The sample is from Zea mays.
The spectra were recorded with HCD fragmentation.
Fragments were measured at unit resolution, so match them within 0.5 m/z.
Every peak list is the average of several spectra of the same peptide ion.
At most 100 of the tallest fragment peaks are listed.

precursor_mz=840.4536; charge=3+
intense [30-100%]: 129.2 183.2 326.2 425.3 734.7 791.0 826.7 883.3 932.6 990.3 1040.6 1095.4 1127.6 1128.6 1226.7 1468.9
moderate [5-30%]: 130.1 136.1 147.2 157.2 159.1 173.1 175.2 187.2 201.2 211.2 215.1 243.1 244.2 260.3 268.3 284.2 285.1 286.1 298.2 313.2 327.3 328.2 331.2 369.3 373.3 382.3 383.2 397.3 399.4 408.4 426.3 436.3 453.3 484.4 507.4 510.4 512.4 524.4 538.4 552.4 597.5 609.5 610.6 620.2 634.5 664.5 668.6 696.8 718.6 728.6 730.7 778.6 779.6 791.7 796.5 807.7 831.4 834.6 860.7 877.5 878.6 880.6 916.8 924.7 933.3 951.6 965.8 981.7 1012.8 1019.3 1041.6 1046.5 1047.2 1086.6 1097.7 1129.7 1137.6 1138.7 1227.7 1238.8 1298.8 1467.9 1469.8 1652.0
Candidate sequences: {"GDASPLDVIAINDTGGVKQASHLLK": "99%"}
Modified residues: none
Chemical formula: C109H183N31O37
Calculated mass: 2518.3391 Da
From protein: Glyceraldehyde-3-phosphate dehydrogenase A, chloroplastic (GAPA, P09315)
Residues: 90-114
Organism: Zea mays
Peak annotations: 147.2 -> y1, 260.3 -> y2, 373.3 -> y3, 187.2 -> y3²⁺, 510.4 -> y4, 597.5 -> y5, 796.5 -> y7, 924.7 -> y8, 512.4 -> y9²⁺, 1137.6 -> y11, 1238.8 -> y12, 620.2 -> y12²⁺, 1467.9 -> y14, 734.7 -> y14²⁺, 791.0 -> y15²⁺, 1652.0 -> y16, 826.7 -> y16²⁺, 883.3 -> y17²⁺, 932.6 -> y18²⁺, 990.3 -> y19²⁺, 1046.5 -> y20²⁺, 1095.4 -> y21²⁺, 730.7 -> y21³⁺, 173.1 -> b2, 244.2 -> b3, 331.2 -> b4, 129.2 -> y1-H2O, 243.1 -> y2-NH3, 313.2 -> b4-H2O, 668.6 -> y6 or y13-H2O²⁺, 834.6 -> p-H2O³⁺